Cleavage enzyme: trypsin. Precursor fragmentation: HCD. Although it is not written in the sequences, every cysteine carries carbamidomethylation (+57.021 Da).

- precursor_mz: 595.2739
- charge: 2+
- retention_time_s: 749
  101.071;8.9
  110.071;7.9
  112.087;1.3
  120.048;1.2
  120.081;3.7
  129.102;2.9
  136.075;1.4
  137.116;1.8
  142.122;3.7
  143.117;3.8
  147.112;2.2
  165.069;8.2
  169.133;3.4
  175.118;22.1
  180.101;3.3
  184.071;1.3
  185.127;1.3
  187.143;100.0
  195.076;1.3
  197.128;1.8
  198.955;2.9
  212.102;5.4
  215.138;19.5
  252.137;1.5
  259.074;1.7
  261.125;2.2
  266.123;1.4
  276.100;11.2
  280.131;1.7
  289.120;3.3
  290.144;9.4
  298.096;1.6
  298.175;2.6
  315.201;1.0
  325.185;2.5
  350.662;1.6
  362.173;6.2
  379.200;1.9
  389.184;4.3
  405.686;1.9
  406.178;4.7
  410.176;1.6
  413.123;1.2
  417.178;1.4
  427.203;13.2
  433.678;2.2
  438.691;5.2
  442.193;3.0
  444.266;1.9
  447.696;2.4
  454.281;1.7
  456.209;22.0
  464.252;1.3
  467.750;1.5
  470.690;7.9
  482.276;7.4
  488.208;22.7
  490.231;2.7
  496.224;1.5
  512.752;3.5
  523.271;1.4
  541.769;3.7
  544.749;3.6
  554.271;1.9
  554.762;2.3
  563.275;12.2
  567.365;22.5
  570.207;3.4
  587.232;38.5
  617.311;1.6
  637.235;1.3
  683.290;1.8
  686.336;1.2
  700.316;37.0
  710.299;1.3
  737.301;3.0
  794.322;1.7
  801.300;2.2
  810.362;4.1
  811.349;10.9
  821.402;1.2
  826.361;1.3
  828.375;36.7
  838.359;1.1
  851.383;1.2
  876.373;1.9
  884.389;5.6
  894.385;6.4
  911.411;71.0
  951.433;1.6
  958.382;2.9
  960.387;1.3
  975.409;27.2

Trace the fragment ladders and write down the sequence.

In neutral form, the 2+ precursor at m/z 595.2739 has a mass of 1188.533 Da.

y series, read from the C-terminus, beginning at water plus a proton (19.018):
y1 175.118: +156.100 = R
y2 290.144: +115.026 = D
y3 427.203: +137.059 = H
y4 587.232: +160.029 = C(+57.02)
y5 700.316: +113.084 = L/I
y6 828.375: +128.059 = Q
y7 975.409: +147.034 = M(+15.99)
How far from the last y ion to MH+? 214.13 = possibly L/I + T

In the b series, reading runs from the N-terminus and begins at a proton (1.007):
b2 215.138: +214.131 = possibly L/I + T
b3 362.173: +147.035 = M(+15.99)
b4 490.231: +128.058 = Q

So far the sequence reads <gap 214.131>M[Oxidation]QLCHDR, with masses in place of the unread parts. L is written for L/I.

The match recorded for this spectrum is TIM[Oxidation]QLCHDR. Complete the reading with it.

TI accounts for the 214.131 gap (calc. 214.132).
Calculated mass 1188.538 Da; observed 1188.533 Da.

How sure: near certain
Annotated peaks:
175.118: y1
290.144: y2
427.203: y3
587.232: y4
700.316: y5
350.662: y5^2
828.375: y6
975.409: y7
488.208: y7^2
544.749: y8^2
215.138: b2
362.173: b3
490.231: b4
410.176: y3-NH3
570.207: y4-NH3
683.290: y5-NH3
810.362: y6-H2O
811.349: y6-NH3
405.686: y6-H2O^2
406.178: y6-NH3^2
911.411: y7-CH4SO
958.382: y7-NH3
456.209: y7-CH4SO^2
512.752: y8-CH4SO^2
197.128: b2-H2O
298.175: b3-CH4SO
442.193: b7-NH3^2
951.433: b8-CH4SO
187.143: a2
563.275: prec-CH4SO^2
261.125: int(IM[Oxidation])
276.100: int(M[Oxidation]Q)
298.096: int(CH)
389.184: int(IM[Oxidation]Q)
413.123: int(CHD)
101.071: Imm-Q
110.071: Imm-H
112.087: Imm-R-NH3